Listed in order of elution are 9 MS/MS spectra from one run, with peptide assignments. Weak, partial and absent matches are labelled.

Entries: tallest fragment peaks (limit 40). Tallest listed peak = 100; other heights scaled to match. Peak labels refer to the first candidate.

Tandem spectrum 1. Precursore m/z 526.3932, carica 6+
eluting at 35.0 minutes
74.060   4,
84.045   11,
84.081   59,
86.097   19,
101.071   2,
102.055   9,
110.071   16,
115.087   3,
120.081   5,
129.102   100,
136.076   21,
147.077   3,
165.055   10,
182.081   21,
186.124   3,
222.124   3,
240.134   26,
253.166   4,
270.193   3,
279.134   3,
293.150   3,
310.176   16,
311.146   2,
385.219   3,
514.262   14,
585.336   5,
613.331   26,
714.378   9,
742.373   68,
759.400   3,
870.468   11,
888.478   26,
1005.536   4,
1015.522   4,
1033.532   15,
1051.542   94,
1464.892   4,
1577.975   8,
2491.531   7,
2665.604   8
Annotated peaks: -
Candidate sequences: not identified
Neutral mass: 3152.316 Da

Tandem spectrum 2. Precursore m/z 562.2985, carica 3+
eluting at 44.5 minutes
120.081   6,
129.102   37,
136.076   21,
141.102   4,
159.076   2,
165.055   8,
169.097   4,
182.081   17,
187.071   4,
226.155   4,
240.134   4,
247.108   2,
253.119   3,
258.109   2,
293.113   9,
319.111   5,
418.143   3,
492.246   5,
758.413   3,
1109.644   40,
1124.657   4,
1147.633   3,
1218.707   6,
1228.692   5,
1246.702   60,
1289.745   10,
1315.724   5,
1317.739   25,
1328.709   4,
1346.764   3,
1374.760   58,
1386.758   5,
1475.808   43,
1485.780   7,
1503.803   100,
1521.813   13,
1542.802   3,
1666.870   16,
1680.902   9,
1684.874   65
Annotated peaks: 136.08: Imm-Y, 159.08: GE-CO internal, 182.08: y1, 187.07: GE internal, 258.11: AGE internal, 293.11: y2-H2O, 1109.64: b10, 1218.71: a11, 1228.69: b11-H2O, 1246.70: b11, 1289.75: a12, 1317.74: b12, 1328.71: y11, 1346.76: a13, 1374.76: b13, 1475.81: a14, 1485.78: b14-H2O, 1503.80: b14, 1542.80: y13, 1684.87: precursor
Candidate sequences:
* AAVDRIIRVDHAGEY, 95%
Matched intensity: 77%
From protein: NADPH-dependent 3-demethoxyubiquinone 3-hydroxylase, mitochondrial (COQ7, Q99807)
Species: Homo sapiens
Neutral mass: 1683.874 Da

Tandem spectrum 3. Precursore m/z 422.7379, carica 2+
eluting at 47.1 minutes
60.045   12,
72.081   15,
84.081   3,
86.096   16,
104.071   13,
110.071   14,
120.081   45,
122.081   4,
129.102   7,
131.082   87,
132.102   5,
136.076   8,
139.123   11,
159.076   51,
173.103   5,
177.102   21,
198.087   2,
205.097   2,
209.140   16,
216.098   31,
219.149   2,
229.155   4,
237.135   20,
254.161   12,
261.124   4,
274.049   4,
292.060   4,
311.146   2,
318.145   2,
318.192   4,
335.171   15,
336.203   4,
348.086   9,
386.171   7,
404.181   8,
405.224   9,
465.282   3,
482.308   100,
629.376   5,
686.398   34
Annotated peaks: 60.05: a1, 86.10: Imm-L/I, 120.08: Imm-F, 131.08: a2, 132.10: y1, 159.08: b2, 177.10: GF-CO internal, 198.09: b3-H2O, 205.10: GF internal, 216.10: b3, 229.16: y2, 254.16: PR internal, 465.28: y4-NH3, 482.31: y4, 629.38: y5, 686.40: y6
Candidate sequences:
* SAGFPRPL, 90%
Matched intensity: 69%
From protein: RNA-binding protein 38 (RBM38, Q9H0Z9)
Species: Homo sapiens
Neutral mass: 843.461 Da

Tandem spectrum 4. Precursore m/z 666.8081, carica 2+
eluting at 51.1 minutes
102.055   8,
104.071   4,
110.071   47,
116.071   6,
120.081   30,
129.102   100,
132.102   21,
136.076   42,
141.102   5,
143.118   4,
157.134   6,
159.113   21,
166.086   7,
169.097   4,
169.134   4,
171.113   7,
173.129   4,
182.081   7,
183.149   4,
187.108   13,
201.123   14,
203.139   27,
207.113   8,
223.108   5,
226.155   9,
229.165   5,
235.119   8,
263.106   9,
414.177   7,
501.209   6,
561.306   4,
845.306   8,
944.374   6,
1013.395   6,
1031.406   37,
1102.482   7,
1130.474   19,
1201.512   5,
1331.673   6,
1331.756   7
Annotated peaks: 102.06: Imm-E, 110.07: Imm-H, 132.10: y1, 136.08: Imm-Y, 143.12: VA-CO internal, 159.11: a2, 169.10: b2-H2O, 171.11: VA internal, 187.11: b2, 203.14: y2, 1013.40: b10-H2O, 1031.41: b10, 1102.48: a11, 1130.47: b11, 1201.51: b12
Candidate sequences:
* SVYDGHGGEEVAL, 90%
Matched intensity: 49%
From protein: Protein phosphatase 1G (PPM1G, O15355)
Species: Homo sapiens
Neutral mass: 1331.602 Da

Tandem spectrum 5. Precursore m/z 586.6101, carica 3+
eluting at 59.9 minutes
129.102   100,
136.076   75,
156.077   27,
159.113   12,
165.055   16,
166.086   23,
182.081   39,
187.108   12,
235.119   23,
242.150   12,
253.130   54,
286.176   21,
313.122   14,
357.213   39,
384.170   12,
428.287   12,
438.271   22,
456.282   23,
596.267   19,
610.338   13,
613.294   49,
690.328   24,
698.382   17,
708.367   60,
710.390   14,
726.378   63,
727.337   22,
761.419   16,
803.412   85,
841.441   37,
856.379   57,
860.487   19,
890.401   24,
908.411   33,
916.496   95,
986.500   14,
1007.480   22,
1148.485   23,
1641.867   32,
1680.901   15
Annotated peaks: -
Candidate sequences: no confident match
Neutral mass: 1756.808 Da
Some peaks fit a peptide that may have been co-isolated: KGPMFELLPGESNKIP [z=3] - 690.33: b6, 803.41: b7, 841.44: y8, 916.50: b8, 1641.87: b15

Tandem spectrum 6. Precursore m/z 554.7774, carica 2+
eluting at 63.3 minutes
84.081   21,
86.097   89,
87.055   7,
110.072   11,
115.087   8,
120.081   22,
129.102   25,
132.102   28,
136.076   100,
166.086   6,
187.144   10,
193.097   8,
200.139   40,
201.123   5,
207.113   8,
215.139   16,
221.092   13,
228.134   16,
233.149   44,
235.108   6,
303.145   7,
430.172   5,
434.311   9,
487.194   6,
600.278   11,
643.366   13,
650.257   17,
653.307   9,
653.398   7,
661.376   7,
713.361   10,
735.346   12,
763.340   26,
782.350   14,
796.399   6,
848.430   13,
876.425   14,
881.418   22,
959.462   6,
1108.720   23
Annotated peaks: 86.10: Imm-L/I, 87.06: a1, 120.08: Imm-F, 166.09: y1, 200.14: a2, 228.13: b2, 653.31: y5, 782.35: y6, 881.42: y7
Candidate sequences:
* NIVEAMERF, 85%
Matched intensity: 31%
From protein: Peptidyl-prolyl cis-trans isomerase A (PPIA, P62937)
Species: Homo sapiens
Neutral mass: 1107.540 Da

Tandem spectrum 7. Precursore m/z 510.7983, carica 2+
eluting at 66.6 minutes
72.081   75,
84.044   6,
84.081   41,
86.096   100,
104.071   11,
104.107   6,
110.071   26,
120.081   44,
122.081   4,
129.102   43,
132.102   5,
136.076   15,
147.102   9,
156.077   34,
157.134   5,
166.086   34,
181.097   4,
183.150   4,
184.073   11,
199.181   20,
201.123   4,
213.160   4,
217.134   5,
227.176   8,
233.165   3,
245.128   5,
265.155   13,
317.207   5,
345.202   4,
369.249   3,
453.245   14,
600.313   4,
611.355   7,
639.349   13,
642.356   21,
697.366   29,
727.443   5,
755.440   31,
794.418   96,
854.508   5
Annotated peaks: 86.10: Imm-L/I, 110.07: Imm-H, 120.08: Imm-F, 156.08: y1, 199.18: a2, 201.12: SL internal, 217.13: PF-CO internal, 227.18: b2, 245.13: PF internal, 453.25: y4, 600.31: y5, 639.35: PPFPSL internal, 697.37: y6, 794.42: y7
Candidate sequences:
* LLPPFPSLH, 95%
Matched intensity: 52%
From protein: Histone-lysine N-methyltransferase EHMT1 (EHMT1, Q9H9B1)
Species: Homo sapiens
Neutral mass: 1019.582 Da

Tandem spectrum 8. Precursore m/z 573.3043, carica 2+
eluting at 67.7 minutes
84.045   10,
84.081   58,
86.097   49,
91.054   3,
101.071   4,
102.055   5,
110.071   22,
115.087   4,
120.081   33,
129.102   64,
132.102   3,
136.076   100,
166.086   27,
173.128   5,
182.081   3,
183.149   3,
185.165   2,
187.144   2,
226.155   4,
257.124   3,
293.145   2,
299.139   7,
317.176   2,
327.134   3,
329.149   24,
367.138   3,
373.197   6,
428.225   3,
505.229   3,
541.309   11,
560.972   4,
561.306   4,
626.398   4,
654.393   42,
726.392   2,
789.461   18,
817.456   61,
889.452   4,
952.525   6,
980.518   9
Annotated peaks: 84.05: Imm-E-H2O, 86.10: Imm-L/I, 102.06: Imm-E, 120.08: Imm-F, 136.08: Imm-Y, 166.09: y1, 299.14: YY-CO internal, 327.13: YY internal, 329.15: y2, 428.23: b4, 541.31: b5, 626.40: a6, 654.39: b6, 789.46: a7, 817.46: b7, 952.53: a8, 980.52: b8
Candidate sequences:
* RAAEILYYF, 90%
Matched intensity: 66%
From protein: Alpha-mannosidase 2 (MAN2A1, Q16706)
Species: Homo sapiens
Neutral mass: 1144.594 Da

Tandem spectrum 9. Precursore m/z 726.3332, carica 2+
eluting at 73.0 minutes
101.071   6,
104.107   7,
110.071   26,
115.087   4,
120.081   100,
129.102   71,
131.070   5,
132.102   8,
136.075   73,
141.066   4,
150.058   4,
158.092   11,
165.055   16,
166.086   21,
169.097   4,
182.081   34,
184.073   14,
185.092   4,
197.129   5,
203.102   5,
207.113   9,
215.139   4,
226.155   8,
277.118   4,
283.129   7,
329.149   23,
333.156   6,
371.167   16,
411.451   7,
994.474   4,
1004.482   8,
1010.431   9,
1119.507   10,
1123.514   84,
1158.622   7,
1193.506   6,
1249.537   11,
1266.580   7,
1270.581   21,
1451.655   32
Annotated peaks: -
Candidate sequences: unidentified
Neutral mass: 1450.652 Da
Some peaks fit a peptide that may have been co-isolated: NAFDQYRDLYF [z=2] - 166.09: y1, 329.15: y2, 333.16: b3, 1004.48: y7, 1010.43: b8, 1119.51: y8, 1123.51: b9, 1266.58: y9

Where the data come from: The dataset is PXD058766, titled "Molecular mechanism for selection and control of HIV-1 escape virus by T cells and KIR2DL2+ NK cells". Species in the dataset: Homo sapiens and Human immunodeficiency virus 1. The sample: strain: CD4.221-C*12:02; material: B lymphoblastoid cells; treatment: HIV-1 NL4-3 PolV472A infection; genotype: virus Pol V472A mutant; time: 3 days post infection; extract: HLA class I peptides (W6/32 immunoprecipitation); fraction: even fraction pool. No protease step here; the peptides were measured undigested. These spectra were measured on Q Exactive HF.